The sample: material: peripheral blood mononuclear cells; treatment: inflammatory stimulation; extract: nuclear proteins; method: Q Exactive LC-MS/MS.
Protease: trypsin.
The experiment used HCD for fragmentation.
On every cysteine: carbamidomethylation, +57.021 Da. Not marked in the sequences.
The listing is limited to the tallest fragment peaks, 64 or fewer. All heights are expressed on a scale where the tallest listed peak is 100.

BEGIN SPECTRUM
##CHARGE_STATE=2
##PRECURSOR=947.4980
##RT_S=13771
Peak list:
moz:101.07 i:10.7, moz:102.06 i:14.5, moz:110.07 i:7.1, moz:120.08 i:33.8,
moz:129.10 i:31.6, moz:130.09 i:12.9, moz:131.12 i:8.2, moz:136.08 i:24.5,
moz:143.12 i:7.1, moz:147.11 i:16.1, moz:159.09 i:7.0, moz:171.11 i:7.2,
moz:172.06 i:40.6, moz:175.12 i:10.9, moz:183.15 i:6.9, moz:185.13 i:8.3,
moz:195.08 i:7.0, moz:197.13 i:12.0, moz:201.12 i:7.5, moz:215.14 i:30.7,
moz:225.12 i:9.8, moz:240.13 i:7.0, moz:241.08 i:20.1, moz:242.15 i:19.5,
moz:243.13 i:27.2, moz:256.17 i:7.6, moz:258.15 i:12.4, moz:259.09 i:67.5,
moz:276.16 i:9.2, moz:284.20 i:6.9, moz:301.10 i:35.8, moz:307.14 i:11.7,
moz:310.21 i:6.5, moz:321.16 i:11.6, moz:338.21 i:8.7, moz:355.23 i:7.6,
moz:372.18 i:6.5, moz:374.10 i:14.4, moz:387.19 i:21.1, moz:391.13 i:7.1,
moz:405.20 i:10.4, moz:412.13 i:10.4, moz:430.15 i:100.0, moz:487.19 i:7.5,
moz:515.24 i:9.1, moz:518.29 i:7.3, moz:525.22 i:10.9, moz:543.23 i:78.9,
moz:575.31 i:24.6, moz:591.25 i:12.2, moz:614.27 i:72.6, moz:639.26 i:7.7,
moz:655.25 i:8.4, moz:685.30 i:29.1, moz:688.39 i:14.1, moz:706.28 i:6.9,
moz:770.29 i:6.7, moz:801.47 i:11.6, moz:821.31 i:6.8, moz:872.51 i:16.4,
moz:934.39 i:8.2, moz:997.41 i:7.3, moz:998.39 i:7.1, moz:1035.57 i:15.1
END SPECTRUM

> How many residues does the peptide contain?
16 residues.

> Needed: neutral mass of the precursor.
Applying (m/z − 1.00728) × 2 yields 1892.981 Da.

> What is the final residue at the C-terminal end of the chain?
Lysine [K].

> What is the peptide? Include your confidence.
ELLQM[+15.9949]DLYALLGIEEK
Certainty: 0.99

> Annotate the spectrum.
129.10 is y(1)-H2O; 215.14 is a(2); 243.13 is b(2); 575.31 is y(5); 136.08 is immonium Y; 387.19 is y(3)-H2O; 872.51 is y(8); 147.11 is y(1); 1035.57 is y(9); 102.06 is a(1); 688.39 is y(6); 130.09 is y(1)-NH3; 258.15 is y(2)-H2O; 801.47 is y(7); 101.07 is immonium Q; 405.20 is y(3); 225.12 is b(2)-H2O; 276.16 is y(2); 338.21 is b(3)-H2O; 355.23 is int. LLQ; 518.29 is y(4); 391.13 is int. QM[+15.9949]D; 284.20 is int. LLG; 372.18 is int. IEE

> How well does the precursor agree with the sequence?
The theoretical value, m/z 947.4975, yields a relative error of +0.5 ppm.

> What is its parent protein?
DnaJ homolog subfamily C member 17 (DNAJC17, Q9NVM6), residues 6 to 21.

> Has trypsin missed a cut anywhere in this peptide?
No.